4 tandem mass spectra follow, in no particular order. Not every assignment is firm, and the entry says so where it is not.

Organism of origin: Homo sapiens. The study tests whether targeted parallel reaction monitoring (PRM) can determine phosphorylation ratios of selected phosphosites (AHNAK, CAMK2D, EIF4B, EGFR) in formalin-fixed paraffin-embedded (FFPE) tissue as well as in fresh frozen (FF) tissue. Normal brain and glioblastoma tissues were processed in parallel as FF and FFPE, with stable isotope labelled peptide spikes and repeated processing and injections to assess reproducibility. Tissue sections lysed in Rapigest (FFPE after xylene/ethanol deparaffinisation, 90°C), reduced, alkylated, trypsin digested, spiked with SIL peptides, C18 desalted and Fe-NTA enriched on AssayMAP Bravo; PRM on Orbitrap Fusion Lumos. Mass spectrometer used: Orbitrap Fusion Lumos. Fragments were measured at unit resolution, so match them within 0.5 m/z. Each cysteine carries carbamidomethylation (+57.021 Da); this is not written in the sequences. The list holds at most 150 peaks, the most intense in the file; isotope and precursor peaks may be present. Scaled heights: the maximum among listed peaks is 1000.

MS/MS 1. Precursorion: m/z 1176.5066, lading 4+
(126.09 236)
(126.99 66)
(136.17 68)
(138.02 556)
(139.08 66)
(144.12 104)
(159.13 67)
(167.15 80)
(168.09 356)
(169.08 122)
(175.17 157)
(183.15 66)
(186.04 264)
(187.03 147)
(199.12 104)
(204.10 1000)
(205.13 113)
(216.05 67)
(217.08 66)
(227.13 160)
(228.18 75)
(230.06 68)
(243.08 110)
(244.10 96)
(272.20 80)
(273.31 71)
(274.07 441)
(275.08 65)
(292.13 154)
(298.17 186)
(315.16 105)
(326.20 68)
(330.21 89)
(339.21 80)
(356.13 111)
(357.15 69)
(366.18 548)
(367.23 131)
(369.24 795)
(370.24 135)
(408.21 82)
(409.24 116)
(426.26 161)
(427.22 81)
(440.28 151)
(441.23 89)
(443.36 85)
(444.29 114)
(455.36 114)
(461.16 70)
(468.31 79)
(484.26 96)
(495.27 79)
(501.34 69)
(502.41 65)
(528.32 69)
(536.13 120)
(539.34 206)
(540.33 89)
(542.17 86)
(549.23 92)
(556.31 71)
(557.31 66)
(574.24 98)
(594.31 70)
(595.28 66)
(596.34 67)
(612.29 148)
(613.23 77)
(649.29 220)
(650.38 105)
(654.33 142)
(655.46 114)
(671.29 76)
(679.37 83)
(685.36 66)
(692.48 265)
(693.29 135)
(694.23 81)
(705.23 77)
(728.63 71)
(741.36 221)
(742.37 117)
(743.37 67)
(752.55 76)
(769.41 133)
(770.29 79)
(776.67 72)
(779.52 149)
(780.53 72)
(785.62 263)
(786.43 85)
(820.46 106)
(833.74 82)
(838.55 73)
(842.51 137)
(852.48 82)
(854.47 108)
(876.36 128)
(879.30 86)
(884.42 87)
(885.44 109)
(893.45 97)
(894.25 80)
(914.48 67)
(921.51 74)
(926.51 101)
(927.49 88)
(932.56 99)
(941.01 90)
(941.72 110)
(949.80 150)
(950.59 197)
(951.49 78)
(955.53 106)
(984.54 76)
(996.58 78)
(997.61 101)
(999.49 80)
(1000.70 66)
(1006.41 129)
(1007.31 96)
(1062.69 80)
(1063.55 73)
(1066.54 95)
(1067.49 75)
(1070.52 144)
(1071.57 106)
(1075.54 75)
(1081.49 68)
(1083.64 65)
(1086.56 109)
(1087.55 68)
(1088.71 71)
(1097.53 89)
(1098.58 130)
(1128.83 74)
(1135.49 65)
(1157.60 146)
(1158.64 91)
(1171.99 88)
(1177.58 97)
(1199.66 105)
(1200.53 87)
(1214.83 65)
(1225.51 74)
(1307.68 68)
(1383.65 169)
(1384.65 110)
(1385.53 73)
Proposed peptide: unidentified

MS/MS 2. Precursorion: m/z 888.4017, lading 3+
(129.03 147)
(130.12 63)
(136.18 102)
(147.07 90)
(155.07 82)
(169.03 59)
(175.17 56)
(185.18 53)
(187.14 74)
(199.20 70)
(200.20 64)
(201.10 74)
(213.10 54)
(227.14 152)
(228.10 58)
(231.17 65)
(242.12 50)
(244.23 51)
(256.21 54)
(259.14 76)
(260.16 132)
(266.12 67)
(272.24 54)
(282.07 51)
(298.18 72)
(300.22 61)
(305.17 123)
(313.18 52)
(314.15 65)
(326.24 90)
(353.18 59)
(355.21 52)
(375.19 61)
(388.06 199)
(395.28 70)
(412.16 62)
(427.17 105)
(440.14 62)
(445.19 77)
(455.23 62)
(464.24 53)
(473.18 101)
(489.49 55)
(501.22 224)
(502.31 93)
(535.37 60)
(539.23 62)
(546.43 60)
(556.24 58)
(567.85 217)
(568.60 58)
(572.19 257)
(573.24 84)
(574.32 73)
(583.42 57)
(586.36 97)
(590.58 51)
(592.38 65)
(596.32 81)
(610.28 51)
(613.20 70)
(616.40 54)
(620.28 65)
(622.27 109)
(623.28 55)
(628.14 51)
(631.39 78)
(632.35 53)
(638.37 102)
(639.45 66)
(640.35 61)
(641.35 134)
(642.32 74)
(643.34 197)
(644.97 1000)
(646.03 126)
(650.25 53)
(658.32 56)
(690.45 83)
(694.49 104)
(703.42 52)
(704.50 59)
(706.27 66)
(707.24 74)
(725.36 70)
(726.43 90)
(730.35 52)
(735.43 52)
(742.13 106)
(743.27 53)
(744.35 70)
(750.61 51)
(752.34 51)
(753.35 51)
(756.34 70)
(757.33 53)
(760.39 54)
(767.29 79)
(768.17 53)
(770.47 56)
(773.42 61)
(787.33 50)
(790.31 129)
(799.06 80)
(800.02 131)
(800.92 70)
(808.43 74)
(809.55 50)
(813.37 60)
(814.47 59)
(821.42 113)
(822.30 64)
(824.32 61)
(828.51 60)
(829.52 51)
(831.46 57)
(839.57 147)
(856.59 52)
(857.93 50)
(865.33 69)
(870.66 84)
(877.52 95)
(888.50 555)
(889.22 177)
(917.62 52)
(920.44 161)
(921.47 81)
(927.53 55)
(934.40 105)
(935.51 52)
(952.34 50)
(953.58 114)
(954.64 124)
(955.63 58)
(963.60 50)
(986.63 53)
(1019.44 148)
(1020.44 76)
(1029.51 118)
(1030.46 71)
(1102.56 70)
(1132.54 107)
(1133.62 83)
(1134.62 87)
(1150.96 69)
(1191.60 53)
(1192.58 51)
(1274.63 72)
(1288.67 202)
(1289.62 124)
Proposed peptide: SLPDSASPAGS[Phospho]PEVPGPCSSSAGLDLK
Estimated confidence: likely, 70%
Other candidates: SLPDSAS[Phospho]PAGSPEVPGPCSSSAGLDLK, unlikely, 20%; SLPDS[Phospho]ASPAGSPEVPGPCSSSAGLDLK, unlikely, 5%
Positional isomers that this scan does not fully resolve.
From protein: Ubiquitin carboxyl-terminal hydrolase MINDY-2 (MINDY2, Q8NBR6)
Peaks accounted for, taking the likeliest candidate: 644.97 (y13(2+)) | 567.85 (y11(2+)) | 1288.67 (y13 or y26(2+)) | 1019.44 (y10-18) | 129.03 (y1-18) | 260.16 (y2) | 790.31 (y8) | 954.64 (y20-98(2+) or y19(2+)) | 694.49 (y14(2+)) | 877.52 (y9) | 147.07 (y1) | 1134.62 (y11 or y24-98(2+)) | 870.66 (y18-98(2+)) | 596.32 (y12(2+)) | 201.10 (b2) | 298.18 (b3) | 375.19 (y3) | 658.32 (b7) | 616.40 (y6) | 1191.60 (y12) | 703.42 (y7) | 952.34 (b11-98)

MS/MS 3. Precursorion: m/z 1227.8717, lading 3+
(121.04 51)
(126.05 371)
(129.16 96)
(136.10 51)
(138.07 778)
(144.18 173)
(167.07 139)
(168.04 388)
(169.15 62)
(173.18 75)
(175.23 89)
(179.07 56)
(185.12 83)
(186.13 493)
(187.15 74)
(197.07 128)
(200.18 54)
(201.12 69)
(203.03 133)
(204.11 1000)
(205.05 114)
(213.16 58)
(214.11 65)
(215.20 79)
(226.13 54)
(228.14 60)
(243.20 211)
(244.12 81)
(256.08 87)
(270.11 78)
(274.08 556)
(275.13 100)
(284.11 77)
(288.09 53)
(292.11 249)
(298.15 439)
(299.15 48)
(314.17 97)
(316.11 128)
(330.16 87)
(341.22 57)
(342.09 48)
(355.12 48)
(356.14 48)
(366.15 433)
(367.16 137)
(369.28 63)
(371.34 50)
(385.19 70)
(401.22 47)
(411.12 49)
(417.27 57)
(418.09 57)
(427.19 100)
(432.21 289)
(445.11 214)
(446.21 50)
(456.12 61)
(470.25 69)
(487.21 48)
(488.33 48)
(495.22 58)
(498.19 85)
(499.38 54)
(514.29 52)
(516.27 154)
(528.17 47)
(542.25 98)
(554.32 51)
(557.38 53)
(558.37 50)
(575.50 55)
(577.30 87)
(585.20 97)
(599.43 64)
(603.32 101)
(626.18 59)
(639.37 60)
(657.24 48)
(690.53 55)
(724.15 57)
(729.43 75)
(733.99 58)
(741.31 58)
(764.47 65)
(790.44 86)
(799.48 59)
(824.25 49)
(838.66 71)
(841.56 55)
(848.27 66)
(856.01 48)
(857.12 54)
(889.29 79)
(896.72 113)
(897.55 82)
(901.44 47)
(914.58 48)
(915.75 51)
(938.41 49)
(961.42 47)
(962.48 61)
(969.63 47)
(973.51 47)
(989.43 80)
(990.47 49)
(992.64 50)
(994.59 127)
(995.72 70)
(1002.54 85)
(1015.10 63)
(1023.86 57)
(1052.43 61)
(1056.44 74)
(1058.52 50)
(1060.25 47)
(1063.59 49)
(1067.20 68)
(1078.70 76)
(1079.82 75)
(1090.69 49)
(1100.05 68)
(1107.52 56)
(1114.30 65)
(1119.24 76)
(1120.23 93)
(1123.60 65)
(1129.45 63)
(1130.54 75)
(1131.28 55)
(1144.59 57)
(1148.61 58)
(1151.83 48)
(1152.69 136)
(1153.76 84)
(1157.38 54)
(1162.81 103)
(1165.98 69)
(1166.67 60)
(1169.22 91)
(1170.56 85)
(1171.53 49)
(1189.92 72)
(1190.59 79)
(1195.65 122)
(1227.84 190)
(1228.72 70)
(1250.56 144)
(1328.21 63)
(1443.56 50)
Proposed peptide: DSLEASPVLEDNSSHKT[Phospho]PDSLEPSPLKES[Phospho]PCR
Estimated confidence: possible, 45%
Other candidates: DSLEASPVLEDNSSHKT[Phospho]PDSLEPS[Phospho]PLKESPCR, unlikely, 15%; DSLEASPVLEDNSS[Phospho]HKTPDSLEPSPLKES[Phospho]PCR, unlikely, 15%; DSLEASPVLEDNS[Phospho]SHKTPDSLEPSPLKES[Phospho]PCR, unlikely, 5%; other, unlikely, 20%
Positional isomers that this scan does not fully resolve.
From protein: Ankyrin-2 (ANK2, Q01484)
Peaks accounted for, taking the likeliest candidate: 298.15 (b3-18) | 168.04 (y2(2+)) | 432.21 (y3) | 445.11 (b4) | 516.27 (b5) | 1250.56 (y10) | 203.03 (b2) | 316.11 (b3) | 994.59 (b18(2+)) | 896.72 (y15(2+) or b17-98(2+)) | 1162.81 (y19(2+)) | 603.32 (b6) | 427.19 (b4-18) | 585.20 (b6-18) | 175.23 (y1) | 790.44 (y13(2+)) | 498.19 (b5-18) | 185.12 (b2-18) | 288.09 (a3) | 446.21 (b4+i)

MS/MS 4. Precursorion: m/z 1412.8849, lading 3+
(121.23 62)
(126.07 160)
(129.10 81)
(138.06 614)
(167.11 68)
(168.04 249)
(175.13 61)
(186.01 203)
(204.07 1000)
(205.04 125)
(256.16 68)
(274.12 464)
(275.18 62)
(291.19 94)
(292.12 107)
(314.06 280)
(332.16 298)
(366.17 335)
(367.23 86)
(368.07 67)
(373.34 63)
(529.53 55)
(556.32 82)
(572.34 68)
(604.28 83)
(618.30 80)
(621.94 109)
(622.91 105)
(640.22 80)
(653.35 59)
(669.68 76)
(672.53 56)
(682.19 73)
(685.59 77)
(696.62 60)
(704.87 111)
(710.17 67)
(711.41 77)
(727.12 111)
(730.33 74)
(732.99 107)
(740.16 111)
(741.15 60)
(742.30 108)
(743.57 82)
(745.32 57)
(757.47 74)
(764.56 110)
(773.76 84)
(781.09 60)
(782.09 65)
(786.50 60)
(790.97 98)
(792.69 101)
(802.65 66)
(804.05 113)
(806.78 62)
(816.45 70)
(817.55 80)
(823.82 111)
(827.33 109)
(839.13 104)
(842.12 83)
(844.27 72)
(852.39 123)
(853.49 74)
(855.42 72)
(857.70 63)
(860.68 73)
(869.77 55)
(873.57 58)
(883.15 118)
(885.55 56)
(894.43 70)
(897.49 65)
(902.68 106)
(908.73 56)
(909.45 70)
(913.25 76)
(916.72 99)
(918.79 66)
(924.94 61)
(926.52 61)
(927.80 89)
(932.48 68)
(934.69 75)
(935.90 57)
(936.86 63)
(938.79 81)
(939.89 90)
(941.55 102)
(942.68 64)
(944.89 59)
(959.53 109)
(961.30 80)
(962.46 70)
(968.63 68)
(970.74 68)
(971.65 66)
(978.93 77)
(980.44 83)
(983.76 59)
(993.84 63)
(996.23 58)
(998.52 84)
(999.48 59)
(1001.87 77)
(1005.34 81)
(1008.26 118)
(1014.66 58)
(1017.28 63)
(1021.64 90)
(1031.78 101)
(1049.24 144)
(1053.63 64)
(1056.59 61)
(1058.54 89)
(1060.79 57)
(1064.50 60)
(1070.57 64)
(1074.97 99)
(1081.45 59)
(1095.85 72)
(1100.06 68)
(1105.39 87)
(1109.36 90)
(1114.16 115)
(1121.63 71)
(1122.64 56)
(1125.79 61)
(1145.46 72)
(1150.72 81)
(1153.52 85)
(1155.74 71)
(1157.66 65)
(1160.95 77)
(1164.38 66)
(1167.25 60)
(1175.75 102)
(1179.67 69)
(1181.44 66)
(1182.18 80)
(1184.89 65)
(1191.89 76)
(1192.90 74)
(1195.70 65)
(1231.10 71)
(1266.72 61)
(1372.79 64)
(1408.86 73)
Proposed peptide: unassigned